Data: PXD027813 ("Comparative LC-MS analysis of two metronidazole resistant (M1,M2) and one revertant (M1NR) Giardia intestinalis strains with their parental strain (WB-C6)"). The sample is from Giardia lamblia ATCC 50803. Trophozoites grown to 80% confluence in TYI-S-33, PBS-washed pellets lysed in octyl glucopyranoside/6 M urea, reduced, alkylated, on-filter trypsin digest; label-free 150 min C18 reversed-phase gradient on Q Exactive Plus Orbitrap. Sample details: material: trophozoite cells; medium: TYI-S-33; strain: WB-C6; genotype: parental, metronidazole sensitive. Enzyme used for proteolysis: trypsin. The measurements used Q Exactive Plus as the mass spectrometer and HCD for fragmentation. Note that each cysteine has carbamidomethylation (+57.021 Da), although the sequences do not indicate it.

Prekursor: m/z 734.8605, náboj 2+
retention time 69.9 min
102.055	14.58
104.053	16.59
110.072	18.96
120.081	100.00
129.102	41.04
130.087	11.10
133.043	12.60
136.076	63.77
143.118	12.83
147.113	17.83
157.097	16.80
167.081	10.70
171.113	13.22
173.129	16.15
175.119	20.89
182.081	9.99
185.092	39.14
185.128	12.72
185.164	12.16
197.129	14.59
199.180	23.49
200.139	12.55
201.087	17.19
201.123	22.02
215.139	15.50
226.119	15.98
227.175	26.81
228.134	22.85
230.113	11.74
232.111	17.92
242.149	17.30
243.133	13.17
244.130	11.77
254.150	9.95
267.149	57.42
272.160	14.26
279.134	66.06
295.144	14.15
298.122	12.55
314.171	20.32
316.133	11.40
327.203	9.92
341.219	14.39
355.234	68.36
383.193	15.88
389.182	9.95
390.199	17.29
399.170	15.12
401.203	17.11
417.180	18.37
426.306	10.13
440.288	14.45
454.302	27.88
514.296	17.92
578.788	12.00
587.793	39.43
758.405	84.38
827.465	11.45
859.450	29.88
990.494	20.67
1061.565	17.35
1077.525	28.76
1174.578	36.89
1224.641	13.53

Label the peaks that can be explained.
120.081 imm(F), 758.405 y7, 267.149 a2, 129.102 y1-H2O, 587.793 y11^2+, 1174.578 y11, 859.450 y8, 1077.525 y10, 990.494 y9, 417.180 internal PSMT, 147.113 y1, 390.199 y3, 104.053 imm(M), 102.055 imm(E), 272.160 internal SAI, 295.144 b2, 298.122 internal PSM-H2O, 578.788 y11-H2O^2+, 316.133 internal PSM, 130.087 y1-NH3, 254.150 internal SAI-H2O

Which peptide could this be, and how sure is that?
FFPSMTPSAINEK (very strong)

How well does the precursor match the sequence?
Theoretical m/z 734.8607; mass error -0.2 ppm.

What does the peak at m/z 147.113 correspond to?
The ion at m/z 147.113 is y1, corresponding to the last residue (K), charge 1+.